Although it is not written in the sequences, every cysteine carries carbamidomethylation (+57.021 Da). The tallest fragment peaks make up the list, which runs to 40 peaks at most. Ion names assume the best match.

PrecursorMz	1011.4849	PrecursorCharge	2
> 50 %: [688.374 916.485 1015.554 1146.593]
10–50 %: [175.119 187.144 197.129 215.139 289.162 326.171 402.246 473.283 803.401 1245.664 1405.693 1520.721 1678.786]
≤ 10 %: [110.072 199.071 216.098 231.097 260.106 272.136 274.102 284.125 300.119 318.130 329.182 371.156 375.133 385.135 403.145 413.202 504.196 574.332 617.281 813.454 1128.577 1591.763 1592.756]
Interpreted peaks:
175.119: y1 +R
289.162: y2 +N
402.246: y3 +L
473.283: y4 +A
574.332: y5 +T
688.374: y6 +N
803.401: y7 +D
916.485: y8 +L
1015.554: y9 +V
1146.593: y10 +M
1245.664: y11 +V
1405.693: y12 +C
1520.721: y13 +D
1591.763: y14 +A
1678.786: y15 +S
215.139: b2 +LT
617.281: b6
272.136: y2-NH3
1128.577: y10-H2O
197.129: b2-H2O
326.171: b3-H2O
413.202: b4-H2O
187.144: a2
216.098: internal NT
231.097: internal TE
260.106: internal CV
274.102: internal SAD
300.119: internal TES-H2O
318.130: internal TES
375.133: internal DCV
403.145: internal ESAD
1592.756: y14 isotope
Plausible peptides:
* LTESADCVMVLDNTALNR, probability 99%
Elemental formula: C82H140N24O31S2; Monoisotopic mass: 2020.9558 Da; Error: -0.3 ppm; Intensity explained: 93%; Measured neutral mass: 2020.955 Da

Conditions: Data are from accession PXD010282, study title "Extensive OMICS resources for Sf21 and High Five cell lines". Organisms in this study: Spodoptera frugiperda and Trichoplusia ni. Experimental condition: strain: Sf21; material: cells; extract: tryptic peptides, high pH reversed-phase prefractionated; method: MaxQuant Andromeda peak list, HCD FTMS. The proteins underwent trypsin digestion. Peaks come from MaxQuant's processed lists, in which most multiply charged fragments are given as 1+.